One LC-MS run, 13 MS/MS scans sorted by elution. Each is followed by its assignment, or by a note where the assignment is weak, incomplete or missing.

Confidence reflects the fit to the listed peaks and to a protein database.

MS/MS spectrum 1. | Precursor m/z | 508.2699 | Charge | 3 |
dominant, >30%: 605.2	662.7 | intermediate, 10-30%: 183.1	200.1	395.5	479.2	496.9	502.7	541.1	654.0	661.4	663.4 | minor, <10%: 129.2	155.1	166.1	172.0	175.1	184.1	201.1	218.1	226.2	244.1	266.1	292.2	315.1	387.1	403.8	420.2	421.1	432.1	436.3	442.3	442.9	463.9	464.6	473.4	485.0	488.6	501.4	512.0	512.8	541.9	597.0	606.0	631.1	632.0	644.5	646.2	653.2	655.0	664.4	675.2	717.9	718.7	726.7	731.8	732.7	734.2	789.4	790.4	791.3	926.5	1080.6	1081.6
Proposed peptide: AQN(+0.98)KGPHKC(+57.02)GGVLR, probability 85%
Formula: C63H107N23O19S; Neutral mass: 1521.788 Da
Marked peaks: y1+ at 175.1, y5+ at 501.4, y6+ at 661.4, y7+ at 789.4, y7++ at 395.5, y8+ at 926.5, y8++ at 463.9, y10+ at 1080.6, y10++ at 541.1, y11++ at 605.2, y12++ at 662.7, b2+ at 200.1, b3+ at 315.1, y12-NH3++ at 654.0, b2-NH3+ at 183.1, a2+ at 172.0, y7+ iso1 at 790.4, y10+ iso1 at 1081.6

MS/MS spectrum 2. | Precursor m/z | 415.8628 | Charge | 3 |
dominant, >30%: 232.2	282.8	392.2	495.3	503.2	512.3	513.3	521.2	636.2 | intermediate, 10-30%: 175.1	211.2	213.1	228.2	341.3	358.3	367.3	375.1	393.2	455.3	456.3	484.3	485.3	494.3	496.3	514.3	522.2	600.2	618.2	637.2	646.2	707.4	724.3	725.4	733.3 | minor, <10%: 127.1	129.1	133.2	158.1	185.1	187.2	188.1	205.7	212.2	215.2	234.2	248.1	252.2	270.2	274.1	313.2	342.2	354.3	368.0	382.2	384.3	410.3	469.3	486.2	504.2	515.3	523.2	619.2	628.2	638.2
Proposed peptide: ARIN(+0.98)GPDEC(+57.02)GR, probability 90%
Formula: C48H80N18O19S; Neutral mass: 1244.567 Da
Marked peaks: y1+ at 175.1, y2+ at 232.2, y3+ at 392.2, y4+ at 521.2, y5+ at 636.2, y6+ at 733.3, y6++ at 367.3, b2+ at 228.2, b3+ at 341.3, b4+ at 456.3, b5+ at 513.3, b7+ at 725.4, y1-NH3+ at 158.1, y2-NH3+ at 215.2, y3-NH3+ at 375.1, y4-H2O+ at 503.2, y5-H2O+ at 618.2, y6-H2O++ at 358.3, b5-H2O+ at 495.3, b7-H2O+ at 707.4, a3+ at 313.2, y3+ iso1 at 393.2, b5-H2O+ iso1 at 496.3, b5+ iso1 at 514.3, y4+ iso1 at 522.2, y5+ iso1 at 637.2

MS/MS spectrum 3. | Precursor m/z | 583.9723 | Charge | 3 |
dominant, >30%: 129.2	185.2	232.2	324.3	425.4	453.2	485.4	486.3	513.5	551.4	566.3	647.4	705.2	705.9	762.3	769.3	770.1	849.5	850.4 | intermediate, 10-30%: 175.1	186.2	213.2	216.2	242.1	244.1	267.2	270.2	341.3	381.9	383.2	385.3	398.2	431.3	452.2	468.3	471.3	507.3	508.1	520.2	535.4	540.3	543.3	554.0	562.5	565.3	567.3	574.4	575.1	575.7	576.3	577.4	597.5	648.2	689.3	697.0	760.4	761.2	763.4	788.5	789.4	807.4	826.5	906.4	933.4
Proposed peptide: VIKDTSGSISN(+0.98)TDRQK, probability 95%
Formula: C71H124N22O29; Neutral mass: 1748.895 Da
Marked peaks: y3+ at 431.3, y3++ at 216.2, y5+ at 647.4, y6+ at 762.3, y6++ at 381.9, y7+ at 849.5, y7++ at 425.4, y10++ at 554.0, y11++ at 597.5, y13++ at 705.2, y14++ at 769.3, y14+++ at 513.5, y15+++ at 551.4, b2+ at 213.2, b3+ at 341.3, b8+ at 788.5, y1-H2O+ at 129.2, b5-NH3+ at 540.3, a2+ at 185.2, y5++ or b3-NH3+ at 324.3, y6+ iso1 at 763.4, y7+ iso1 at 850.4

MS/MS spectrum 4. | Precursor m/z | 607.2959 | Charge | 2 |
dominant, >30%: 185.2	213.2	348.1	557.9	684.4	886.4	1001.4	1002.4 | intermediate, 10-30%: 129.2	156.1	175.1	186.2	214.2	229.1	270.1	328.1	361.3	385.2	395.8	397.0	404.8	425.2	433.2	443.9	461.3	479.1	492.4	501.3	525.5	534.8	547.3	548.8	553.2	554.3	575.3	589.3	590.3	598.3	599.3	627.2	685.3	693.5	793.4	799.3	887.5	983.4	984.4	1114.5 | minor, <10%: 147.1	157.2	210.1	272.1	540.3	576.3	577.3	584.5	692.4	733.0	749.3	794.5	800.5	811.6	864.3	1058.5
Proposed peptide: VLDSDGSDRLH, probability 99%
Formula: C49H80N16O20; Neutral mass: 1212.577 Da
Marked peaks: y1+ at 156.1, y3+ at 425.2, y4+ at 540.3, y5+ at 627.2, y6+ at 684.4, y7+ at 799.3, y8+ at 886.4, y8++ at 443.9, y9+ at 1001.4, y9++ at 501.3, y10+ at 1114.5, y10++ at 557.9, b2+ at 213.2, b3+ at 328.1, b10+ at 1058.5, y9-H2O+ at 983.4, y9-NH3+ at 984.4, a2+ at 185.2, precursor-H2O++ at 598.3, y6+ iso1 at 685.3, y7+ iso1 at 800.5, y8+ iso1 at 887.5, y9+ iso1 at 1002.4

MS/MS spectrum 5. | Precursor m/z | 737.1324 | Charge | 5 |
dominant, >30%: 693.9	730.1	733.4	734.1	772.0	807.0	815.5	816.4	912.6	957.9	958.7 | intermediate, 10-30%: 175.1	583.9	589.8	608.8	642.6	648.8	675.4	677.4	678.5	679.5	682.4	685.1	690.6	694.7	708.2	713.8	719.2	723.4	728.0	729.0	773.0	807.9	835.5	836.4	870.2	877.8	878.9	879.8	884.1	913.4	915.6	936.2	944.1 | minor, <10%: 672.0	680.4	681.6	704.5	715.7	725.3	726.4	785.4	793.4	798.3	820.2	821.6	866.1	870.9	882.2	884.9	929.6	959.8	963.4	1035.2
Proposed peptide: C(+57.02)DNC(+57.02)RRPGAELGPEGSTGHSYNQYSQRYHQR isolated at M+1, probability 85%
Formula: C150H226N54O52S2; Neutral mass: 3680.626 Da (M+1 peak)
Marked peaks: y1+ at 175.1, y11++ at 772.0, y12++ at 815.5, y13++ at 884.1, y14++ at 912.6, y15++ at 963.4, y15+++ at 642.6, y17++ at 1035.2, b10++ at 608.8, b12++ at 693.9, b14++ at 807.0, b15++ at 835.5, b16++ at 878.9, b17++ at 929.6, b18++ at 957.9, y17+++ or y10++ at 690.6

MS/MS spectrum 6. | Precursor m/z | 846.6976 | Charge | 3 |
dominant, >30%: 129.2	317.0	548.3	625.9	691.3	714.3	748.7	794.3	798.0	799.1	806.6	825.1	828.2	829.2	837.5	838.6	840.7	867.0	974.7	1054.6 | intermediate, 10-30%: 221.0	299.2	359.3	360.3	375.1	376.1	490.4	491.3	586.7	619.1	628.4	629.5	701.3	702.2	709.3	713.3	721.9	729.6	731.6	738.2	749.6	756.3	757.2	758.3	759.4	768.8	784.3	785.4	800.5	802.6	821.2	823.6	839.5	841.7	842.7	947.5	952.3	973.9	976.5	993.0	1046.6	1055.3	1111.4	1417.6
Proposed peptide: GGSDLC(+57.02)SQHVN(+0.98)GQTDNFGNC(+57.02)RGR isolated at M+1, probability 80%
Neutral mass: 2537.071 Da (M+1 peak)
Marked peaks: y4+ at 548.3, y6++ at 360.3, y12++ at 691.3, y13++ at 748.7, y15++ at 867.0, y17++ at 974.7, y18++ at 1054.6, y19++ at 1111.4, b4+ at 317.0, b14++ at 721.9, y6-H2O+ at 701.3, b4-H2O+ at 299.2, precursor-H2O+++ at 840.7

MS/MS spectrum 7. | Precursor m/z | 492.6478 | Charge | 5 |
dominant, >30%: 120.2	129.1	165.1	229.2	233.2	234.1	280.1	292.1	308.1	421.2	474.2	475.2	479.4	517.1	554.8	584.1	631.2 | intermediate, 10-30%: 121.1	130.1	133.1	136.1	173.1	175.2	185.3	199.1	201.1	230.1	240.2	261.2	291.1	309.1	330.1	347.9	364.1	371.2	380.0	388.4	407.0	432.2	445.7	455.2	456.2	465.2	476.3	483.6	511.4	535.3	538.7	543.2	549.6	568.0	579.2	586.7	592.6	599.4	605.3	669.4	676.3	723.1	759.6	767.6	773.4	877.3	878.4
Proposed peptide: FC(+57.02)FLVEKQC(+57.02)AVAKNSAAYHSK isolated at M+1, probability 99%
Formula: C109H168N30O31S2; Neutral mass: 2458.203 Da (M+1 peak)
Marked peaks: y3+ at 371.2, y5+ at 605.3, y6+ at 676.3, y8+ at 877.3, y10++ at 538.7, y17+++ at 631.2, b2+ at 308.1, b3+ at 455.2, y1-H2O+ at 129.1, a2+ at 280.1, Imm-F at 120.2, Imm-Y at 136.1

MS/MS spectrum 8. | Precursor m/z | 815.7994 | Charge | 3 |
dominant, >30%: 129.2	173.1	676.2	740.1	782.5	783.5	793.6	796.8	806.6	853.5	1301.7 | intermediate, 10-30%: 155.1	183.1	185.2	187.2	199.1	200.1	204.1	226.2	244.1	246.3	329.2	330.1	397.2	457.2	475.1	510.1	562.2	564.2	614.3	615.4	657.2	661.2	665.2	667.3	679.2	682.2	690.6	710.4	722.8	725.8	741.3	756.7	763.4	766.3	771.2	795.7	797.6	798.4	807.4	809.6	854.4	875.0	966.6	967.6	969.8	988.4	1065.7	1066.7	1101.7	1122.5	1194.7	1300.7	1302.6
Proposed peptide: TAASGHRLQAEKEVLAPQVVLAR isolated at M+1, probability 90%
Formula: C106H182N34O32; Neutral mass: 2444.376 Da (M+1 peak)
Marked peaks: y7+ at 782.5, y8+ at 853.5, y9+ at 966.6, y10+ at 1065.7, y11+ at 1194.7, b2+ at 173.1, b3+ at 244.1, b11+ at 1122.5, b13++ at 690.6, b14++ at 740.1, b15++ at 796.8, b2-H2O+ at 155.1, precursor-H2O+++ at 809.6, y7+ iso1 at 783.5, y8+ iso1 at 854.4, y9+ iso1 at 967.6

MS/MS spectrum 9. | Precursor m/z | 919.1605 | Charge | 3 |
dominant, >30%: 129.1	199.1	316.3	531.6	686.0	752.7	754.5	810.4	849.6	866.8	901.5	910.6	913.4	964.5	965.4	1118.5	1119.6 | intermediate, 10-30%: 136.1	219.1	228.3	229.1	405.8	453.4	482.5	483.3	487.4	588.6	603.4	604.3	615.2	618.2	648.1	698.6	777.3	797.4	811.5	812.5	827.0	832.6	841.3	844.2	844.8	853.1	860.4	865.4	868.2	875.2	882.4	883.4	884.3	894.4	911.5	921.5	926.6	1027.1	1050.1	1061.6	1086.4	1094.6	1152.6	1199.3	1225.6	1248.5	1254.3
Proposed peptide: AKVADRLPNLSSPSAEGPPGPPSGTVPR isolated at M+1, probability 70%
Neutral mass: 2754.460 Da (M+1 peak)
Marked peaks: y8+ at 810.4, y8++ at 405.8, y10+ at 964.5, y11+ at 1061.6, y11++ at 531.6, y12+ at 1118.5, b9++ or y10++ at 483.3, b7+ or b15++ at 754.5, y8+ iso1 at 811.5, y10+ iso1 at 965.4

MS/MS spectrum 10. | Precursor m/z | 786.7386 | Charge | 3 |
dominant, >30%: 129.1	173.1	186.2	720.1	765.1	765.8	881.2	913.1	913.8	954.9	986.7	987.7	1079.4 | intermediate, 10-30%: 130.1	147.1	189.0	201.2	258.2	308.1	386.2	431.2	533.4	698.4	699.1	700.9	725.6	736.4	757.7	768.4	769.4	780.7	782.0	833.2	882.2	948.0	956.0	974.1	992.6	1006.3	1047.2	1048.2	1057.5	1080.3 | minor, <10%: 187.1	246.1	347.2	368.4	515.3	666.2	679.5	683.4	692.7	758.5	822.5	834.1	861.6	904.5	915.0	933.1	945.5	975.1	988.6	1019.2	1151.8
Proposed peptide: SLGKFC(+57.02)EGLSILNRGSSGM(+15.99)TVK isolated at M+1, probability 90%
Formula: C99H169N29O33S2; Neutral mass: 2357.194 Da (M+1 peak)
Marked peaks: y1+ at 147.1, y2+ at 246.1, y13++ at 683.4, y15++ at 768.4, y16++ at 833.2, y17++ at 913.1, y18++ at 986.7, y19+++ at 700.9, y20+++ at 720.1, y21+++ at 757.7, b2+ at 201.2, b4+ at 386.2, b5+ at 533.4, b7+ at 822.5, b9+ at 992.6, b19++ at 1006.3, y1-H2O+ at 129.1, b5-H2O+ at 515.3, a2+ at 173.1, b3+ or b5-H2O++ at 258.2, b10+ or y20++ at 1079.4, precursor-H2O+++ at 780.7

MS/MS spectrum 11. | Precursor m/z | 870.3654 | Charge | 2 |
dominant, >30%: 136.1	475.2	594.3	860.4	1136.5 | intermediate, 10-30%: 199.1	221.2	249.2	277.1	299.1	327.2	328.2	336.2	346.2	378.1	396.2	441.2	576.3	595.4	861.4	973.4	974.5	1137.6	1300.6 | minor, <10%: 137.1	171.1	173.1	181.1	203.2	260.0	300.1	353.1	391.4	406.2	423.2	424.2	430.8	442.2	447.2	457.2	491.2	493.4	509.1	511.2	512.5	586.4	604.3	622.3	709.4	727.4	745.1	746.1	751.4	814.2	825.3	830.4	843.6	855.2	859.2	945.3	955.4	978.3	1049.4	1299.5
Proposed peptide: AGHSASSFDIYYYGDS, probability 99%
Formula: C78H102N18O28; Neutral mass: 1738.716 Da
Marked peaks: y2+ at 221.2, y4+ at 441.2, y5+ at 604.3, b4+ at 353.1, b5+ at 424.2, b6+ at 511.2, b9+ at 860.4, b10+ at 973.4, b11+ at 1136.5, b12+ at 1299.5, y2-H2O+ at 203.2, y3-H2O+ at 260.0, y4-H2O+ at 423.2, b3-NH3+ at 249.2, b5-H2O+ at 406.2, b6-H2O+ at 493.4, b8-H2O+ at 727.4, b10-H2O+ at 955.4, a5+ at 396.2, Imm-Y at 136.1, b10+ iso1 at 974.5, b11+ iso1 at 1137.6

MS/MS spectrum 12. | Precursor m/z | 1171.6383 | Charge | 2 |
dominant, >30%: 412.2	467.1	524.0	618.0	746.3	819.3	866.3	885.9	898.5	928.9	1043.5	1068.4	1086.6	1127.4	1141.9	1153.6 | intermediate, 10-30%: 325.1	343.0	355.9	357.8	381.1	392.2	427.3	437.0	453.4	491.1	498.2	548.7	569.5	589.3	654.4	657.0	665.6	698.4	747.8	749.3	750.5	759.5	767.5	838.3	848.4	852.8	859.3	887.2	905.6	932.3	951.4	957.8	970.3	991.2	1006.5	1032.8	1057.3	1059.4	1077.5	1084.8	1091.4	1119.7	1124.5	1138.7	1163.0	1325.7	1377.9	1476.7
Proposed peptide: AVQLVQQVASSN(+0.98)GSILPSGLSASK, probability 35%
Neutral mass: 2341.262 Da
Marked peaks: y4+ at 392.2, y8+ at 746.3, y9+ at 859.3, y11+ at 1059.4, y16+ at 1476.7, y22++ at 1086.6, b4+ at 412.2, b7+ at 767.5, b8+ at 866.3, b7-H2O+ at 749.3, b7-NH3+ at 750.5, b8-H2O+ at 848.4, b10-H2O+ at 1006.5, a8+ at 838.3

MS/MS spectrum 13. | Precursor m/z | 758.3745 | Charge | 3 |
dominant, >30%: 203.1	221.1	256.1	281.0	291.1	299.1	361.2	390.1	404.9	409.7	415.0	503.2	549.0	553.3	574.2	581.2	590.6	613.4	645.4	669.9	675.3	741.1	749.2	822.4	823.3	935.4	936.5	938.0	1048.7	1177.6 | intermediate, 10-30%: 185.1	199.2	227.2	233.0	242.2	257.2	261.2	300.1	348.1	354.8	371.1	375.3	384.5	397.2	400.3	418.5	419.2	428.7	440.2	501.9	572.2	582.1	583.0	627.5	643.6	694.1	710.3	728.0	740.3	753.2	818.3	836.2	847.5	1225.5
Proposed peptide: (+27.99)-RDSGHPASPYEIIFLRDSQG, probability 85%
Formula: C99H149N29O33; Neutral mass: 2272.102 Da
Marked peaks: y3+ at 291.1, y6+ at 675.3, y7+ at 822.4, y8+ at 935.4, y9+ at 1048.7, y10+ at 1177.6, b1+ at 185.1, b5+ at 581.2, b7+ at 749.2, b7++ at 375.3, b8+ at 836.2, b8++ at 419.2, b10++ at 549.0, b11+ at 1225.5, b11++ at 613.4, b12++ at 669.9, b8-H2O+ at 818.3, b5+ iso1 at 582.1, y7+ iso1 at 823.3, y8+ iso1 at 936.5

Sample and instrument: Taxonomy: Sus scrofa domesticus. Experimental condition: strain: Duroc; material: seminal plasma extracellular vesicles; method: nano-LC C18, Orbitrap Fusion Lumos, positive mode, data-dependent acquisition. Protein cleavage by trypsin. Fragmented by HCD. Low-resolution MS/MS; allow 0.5 m/z on fragment masses.